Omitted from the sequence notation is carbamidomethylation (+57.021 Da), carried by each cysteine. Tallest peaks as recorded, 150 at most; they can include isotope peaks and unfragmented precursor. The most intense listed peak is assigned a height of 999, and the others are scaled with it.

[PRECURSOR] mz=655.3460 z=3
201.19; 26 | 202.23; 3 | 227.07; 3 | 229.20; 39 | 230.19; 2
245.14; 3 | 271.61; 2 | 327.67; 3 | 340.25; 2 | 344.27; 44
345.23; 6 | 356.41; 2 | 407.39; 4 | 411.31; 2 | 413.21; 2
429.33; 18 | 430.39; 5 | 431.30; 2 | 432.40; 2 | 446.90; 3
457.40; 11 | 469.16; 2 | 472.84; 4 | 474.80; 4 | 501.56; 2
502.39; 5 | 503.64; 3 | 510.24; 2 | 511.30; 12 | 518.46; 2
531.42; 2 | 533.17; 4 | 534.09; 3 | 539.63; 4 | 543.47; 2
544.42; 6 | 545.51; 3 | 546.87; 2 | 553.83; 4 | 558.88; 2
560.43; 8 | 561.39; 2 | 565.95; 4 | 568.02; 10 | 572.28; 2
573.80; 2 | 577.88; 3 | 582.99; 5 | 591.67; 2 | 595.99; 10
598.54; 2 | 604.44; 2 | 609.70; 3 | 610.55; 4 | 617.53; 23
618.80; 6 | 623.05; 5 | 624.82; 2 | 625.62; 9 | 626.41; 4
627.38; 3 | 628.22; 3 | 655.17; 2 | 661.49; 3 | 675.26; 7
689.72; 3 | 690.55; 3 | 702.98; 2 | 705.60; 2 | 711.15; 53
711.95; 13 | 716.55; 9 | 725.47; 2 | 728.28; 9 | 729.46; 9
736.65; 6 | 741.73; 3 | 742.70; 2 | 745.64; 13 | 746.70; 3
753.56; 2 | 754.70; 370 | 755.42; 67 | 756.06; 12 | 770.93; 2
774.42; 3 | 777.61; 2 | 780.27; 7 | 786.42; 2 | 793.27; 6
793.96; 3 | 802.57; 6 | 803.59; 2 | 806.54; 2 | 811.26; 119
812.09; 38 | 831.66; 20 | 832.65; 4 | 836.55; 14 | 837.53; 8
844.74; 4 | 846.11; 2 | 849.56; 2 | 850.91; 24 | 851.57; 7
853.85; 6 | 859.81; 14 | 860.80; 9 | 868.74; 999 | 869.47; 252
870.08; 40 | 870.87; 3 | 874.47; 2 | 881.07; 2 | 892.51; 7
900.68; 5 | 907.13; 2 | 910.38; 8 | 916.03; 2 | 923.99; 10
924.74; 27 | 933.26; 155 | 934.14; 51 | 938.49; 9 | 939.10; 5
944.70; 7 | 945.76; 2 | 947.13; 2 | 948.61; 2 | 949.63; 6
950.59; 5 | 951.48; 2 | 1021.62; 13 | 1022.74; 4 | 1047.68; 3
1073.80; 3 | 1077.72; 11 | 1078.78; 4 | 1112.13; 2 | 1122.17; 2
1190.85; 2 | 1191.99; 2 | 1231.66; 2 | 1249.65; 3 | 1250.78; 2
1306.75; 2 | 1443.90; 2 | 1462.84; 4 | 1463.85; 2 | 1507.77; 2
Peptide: VEDISTEIQIFEEGVKK
Reliability: 99%
Also possible: none close
Chemical formula: C87H142N20O31
Monoisotopic mass: 1963.0150 Da
Explained intensity: 71%
Backbone bonds with an ion: 5 of 16
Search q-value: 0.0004
Precursor neutral mass: 1963.016 Da
Order not fixed by the main ion series: T6-K17
Marked peaks: y12(2+) = 711.15 | y13(2+) = 754.70 | y14(2+) = 811.26 | y15(2+) = 868.74 | y16(2+) = 933.26 | b2 = 229.20 | b3 = 344.27 | b8-H2O = 869.47 | a2 = 201.19 | a6 = 617.53

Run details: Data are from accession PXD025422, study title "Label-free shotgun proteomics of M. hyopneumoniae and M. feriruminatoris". Species listed for the study: Mesomycoplasma hyopneumoniae 232 and Mycoplasma feriruminatoris. The sample: strain: 232; material: cells; medium: Hayflick medium without glucose with 0.5% sodium pyruvate; time: 48 h growth. Digestion was done with trypsin. Fragmentation by CID; spectra measured on LTQ Orbitrap Velos. Fragment masses are of low resolution, good to about 0.5 m/z.